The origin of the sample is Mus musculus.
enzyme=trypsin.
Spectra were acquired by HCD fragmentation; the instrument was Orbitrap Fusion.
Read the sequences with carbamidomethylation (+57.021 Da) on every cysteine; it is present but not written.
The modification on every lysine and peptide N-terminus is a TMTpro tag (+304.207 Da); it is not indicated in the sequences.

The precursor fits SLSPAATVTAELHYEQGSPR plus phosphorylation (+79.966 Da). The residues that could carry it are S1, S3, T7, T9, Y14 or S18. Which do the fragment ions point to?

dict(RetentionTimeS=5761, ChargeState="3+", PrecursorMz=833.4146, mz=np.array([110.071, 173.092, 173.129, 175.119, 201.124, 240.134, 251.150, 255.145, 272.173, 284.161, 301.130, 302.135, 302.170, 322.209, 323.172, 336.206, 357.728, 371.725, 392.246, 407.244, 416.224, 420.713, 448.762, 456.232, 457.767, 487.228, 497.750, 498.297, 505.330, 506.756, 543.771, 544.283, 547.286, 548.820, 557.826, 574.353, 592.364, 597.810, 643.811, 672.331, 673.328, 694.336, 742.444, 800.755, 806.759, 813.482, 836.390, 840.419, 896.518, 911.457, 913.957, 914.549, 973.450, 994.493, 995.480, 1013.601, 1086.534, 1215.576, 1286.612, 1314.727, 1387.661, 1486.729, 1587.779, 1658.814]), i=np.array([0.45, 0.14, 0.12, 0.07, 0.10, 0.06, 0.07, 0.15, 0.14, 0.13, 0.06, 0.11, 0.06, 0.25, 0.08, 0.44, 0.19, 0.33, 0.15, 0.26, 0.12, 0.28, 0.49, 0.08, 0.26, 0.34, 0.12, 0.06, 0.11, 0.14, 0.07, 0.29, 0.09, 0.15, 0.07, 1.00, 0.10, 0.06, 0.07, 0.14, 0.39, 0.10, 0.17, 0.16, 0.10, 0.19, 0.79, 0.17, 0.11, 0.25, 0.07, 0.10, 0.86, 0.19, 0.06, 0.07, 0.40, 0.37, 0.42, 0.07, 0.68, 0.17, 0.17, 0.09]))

Localized to S3: SLS(ph)PAATVTAELHYEQGSPR. S3 accounts for b1 at 392.246 and b2 at 505.330, which S1 cannot do. The assignment to S3 agrees with b5 at 840.419, b6 at 911.457 and y14 at 1587.779, while the assignment to T7 does not. Looking at b6 at 911.457, y12 at 1387.661 and y13 at 1486.729, the match is with S3, not with T9.

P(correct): 99%
Fragment annotation: 574.353 (b3-H3PO4) | 973.450 (y8) | 836.390 (y7) | 1387.661 (y12) | 110.071 (immonium H) | 1286.612 (y11) | 1086.534 (y9) | 673.328 (y6) | 1215.576 (y10) | 487.228 (y8 2+) | 544.283 (y5) | 911.457 (b6) | 813.482 (b6-H3PO4) | 994.493 (b7-H2O) | 1486.729 (y13) | 742.444 (b5-H3PO4) | 840.419 (b5) | 1587.779 (y14) | 800.755 (p-H3PO4 3+) | 255.145 (y2-NH3) | 392.246 (b1) | 173.092 (int(AT)) | 672.331 (b3) | 272.173 (y2) | 284.161 (int(TVT-H2O)) | 173.129 (int(TV-CO)) | 416.224 (y4) | 505.330 (b2) | 302.135 (int(TAE)) | 694.336 (y12 2+) | 201.124 (int(TV)) | 1658.814 (y15) | 913.957 (y17 2+) | 1314.727 (b11-H3PO4) | 643.811 (y11 2+) | 175.119 (y1) | 1013.601 (b8-H3PO4) | 543.771 (y9 2+) | 251.150 (int(LH)) | 240.134 (int(PAA)) | 302.170 (int(TVT)) | 301.130 (int(HY))